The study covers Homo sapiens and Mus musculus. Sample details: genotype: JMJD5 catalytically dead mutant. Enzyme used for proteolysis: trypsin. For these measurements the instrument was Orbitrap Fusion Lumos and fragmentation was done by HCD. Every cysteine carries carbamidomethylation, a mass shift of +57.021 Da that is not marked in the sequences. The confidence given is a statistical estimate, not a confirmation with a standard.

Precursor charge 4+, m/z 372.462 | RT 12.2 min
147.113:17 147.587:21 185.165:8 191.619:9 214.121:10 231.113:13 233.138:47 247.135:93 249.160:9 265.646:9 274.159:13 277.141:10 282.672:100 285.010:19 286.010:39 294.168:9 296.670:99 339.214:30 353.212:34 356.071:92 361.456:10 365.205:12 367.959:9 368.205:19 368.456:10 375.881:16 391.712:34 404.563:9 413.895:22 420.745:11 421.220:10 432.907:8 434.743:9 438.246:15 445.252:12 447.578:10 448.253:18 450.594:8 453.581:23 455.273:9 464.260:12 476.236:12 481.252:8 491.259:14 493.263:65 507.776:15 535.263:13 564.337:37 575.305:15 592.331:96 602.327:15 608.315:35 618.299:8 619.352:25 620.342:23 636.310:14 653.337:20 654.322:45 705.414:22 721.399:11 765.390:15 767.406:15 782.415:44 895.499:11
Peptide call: HRAQVIYTRNTK 99%
Modifications: none
Formula: C64H107N23O18
Theoretical neutral mass: 1485.8164 Da
Explained intensity: 56%
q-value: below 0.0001
Protein's organism: Homo sapiens
Peak assignments:
147.113 17 y(1)
147.587 21 b(2)++
185.165 8 unknown
191.619 9 unknown
214.121 10 unknown
231.113 13 unknown
233.138 47 unknown
247.135 93 b(4)++
249.160 9 unknown
265.646 9 unknown
274.159 13 unknown
277.141 10 b(2)-NH3
282.672 100 unknown
285.010 19 unknown
286.010 39 unknown
294.168 9 b(2)
296.670 99 b(5)++
339.214 30 unknown
353.212 34 b(6)++
356.071 92 unknown
361.456 10 unknown
365.205 12 b(3)
367.959 9 prec-H2O++++
368.205 19 prec-NH3++++
368.456 10 prec-NH3++++ iso1
375.881 16 b(9)+++
391.712 34 y(6)++
404.563 9 unknown
413.895 22 b(10)+++
420.745 11 unknown
421.220 10 int YTR
432.907 8 unknown
434.743 9 b(7)++
438.246 15 unknown
445.252 12 unknown
447.578 10 b(11)+++
448.253 18 y(7)++
450.594 8 y(11)+++
453.581 23 unknown
455.273 9 int RAQV
464.260 12 unknown
476.236 12 b(4)-NH3
481.252 8 unknown
491.259 14 unknown
493.263 65 b(4)
507.776 15 unknown
535.263 13 int YTRN
564.337 37 a(5)
575.305 15 b(5)-NH3
592.331 96 b(5)
602.327 15 y(5)-NH3
608.315 35 unknown
618.299 8 unknown
619.352 25 y(5)
620.342 23 b(10)++
636.310 14 unknown
653.337 20 unknown
654.322 45 unknown
705.414 22 b(6)
721.399 11 unknown
765.390 15 y(6)-NH3
767.406 15 unknown
782.415 44 y(6)
895.499 11 y(7)